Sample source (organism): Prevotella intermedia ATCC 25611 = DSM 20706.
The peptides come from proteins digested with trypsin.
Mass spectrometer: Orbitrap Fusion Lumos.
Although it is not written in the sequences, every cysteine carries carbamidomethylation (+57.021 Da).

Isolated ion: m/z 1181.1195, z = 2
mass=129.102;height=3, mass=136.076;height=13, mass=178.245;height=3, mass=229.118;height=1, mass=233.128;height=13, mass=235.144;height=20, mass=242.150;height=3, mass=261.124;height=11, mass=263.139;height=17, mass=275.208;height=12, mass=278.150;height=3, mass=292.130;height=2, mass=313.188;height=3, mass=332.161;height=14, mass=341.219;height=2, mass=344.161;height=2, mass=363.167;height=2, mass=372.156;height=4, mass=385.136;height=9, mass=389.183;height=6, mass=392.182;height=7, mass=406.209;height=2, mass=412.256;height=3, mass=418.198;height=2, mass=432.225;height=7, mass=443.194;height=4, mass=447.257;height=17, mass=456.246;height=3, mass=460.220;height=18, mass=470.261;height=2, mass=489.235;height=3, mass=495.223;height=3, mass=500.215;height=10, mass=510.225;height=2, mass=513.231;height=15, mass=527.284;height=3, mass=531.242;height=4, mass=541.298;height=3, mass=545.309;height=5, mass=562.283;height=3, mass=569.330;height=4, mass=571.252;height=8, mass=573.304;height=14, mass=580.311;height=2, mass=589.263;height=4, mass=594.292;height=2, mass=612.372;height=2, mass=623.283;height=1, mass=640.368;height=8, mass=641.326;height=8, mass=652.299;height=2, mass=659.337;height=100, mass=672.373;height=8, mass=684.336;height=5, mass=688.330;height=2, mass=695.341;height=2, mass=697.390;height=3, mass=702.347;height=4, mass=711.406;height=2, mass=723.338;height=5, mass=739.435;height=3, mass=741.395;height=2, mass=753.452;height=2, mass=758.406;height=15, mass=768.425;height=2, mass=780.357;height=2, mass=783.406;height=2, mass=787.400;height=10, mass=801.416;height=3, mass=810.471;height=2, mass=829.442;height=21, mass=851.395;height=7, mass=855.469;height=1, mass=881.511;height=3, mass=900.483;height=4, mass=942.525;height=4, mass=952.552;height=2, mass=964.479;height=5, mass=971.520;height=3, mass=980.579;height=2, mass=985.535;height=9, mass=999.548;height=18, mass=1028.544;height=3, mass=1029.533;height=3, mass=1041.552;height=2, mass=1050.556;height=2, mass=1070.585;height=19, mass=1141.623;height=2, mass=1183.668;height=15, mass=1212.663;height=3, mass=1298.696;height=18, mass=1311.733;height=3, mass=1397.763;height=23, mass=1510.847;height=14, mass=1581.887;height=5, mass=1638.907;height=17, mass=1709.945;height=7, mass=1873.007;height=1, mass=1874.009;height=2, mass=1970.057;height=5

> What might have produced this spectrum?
{"YVEPYAGAIVDIAGIAVPDGDKK": "firm, 99%"}

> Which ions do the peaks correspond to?
275.208 is y2, 447.257 is y4, 562.283 is y5, 659.337 is y6, 758.406 is y7, 829.442 is y8, 942.525 is y9, 999.548 is y10, 1070.585 is y11, 1183.668 is y12, 1298.696 is y13, 1397.763 is y14, 1510.847 is y15, 1581.887 is y16, 1638.907 is y17, 1709.945 is y18, 855.469 is y18++, 1873.007 is y19, 1970.057 is y20, 985.535 is y20++, 263.139 is b2, 392.182 is b3, 489.235 is b4, 652.299 is b5, 723.338 is b6, 780.357 is b7, 851.395 is b8, 964.479 is b9, 129.102 is y1-H2O, 641.326 is y6-H2O, 527.284 is y11-NH3++, 1041.552 is y21-NH3++, 235.144 is a2, 695.341 is a6, 229.118 is int. VE, 233.128 is int. PY-CO, 261.124 is int. PY, 292.130 is int. YAG, 313.188 is int. AGAI, 332.161 is int. PYA, 341.219 is int. GAIV, 363.167 is int. YAGA, 385.136 is int. PDGD, 389.183 is int. PYAG, 460.220 is int. PYAGA, 513.231 is int. PDGDK, 573.304 is int. PYAGAI, 136.076 is Y immonium, 1874.009 is y19 isotope
Probable second peptide in the scan: IQEVVAPSFNFLGAGGATTADVAK [z=2] - 242.150 is b2, 470.261 is b4, 569.330 is b5, 640.368 is b6, 971.520 is b9